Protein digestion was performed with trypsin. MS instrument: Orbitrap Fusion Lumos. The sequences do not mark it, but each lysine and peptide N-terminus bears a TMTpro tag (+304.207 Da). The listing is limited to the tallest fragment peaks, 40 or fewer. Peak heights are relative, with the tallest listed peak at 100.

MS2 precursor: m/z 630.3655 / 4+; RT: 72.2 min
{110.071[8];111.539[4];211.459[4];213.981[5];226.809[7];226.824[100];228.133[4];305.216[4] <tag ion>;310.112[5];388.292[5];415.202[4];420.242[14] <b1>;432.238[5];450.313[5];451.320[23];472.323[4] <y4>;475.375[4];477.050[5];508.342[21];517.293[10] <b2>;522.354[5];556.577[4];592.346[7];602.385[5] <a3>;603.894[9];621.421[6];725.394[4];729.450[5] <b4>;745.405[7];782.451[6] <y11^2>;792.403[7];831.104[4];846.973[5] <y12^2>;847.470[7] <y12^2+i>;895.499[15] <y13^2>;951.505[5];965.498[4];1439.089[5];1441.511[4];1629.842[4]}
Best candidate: DPLVPEENDKTTVIALR (probable, 90%)
Modifications: only the fixed ones
Intensity explained: 21%
Bonds covered: 6 of 16
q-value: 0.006
Measured neutral mass: 2517.433 Da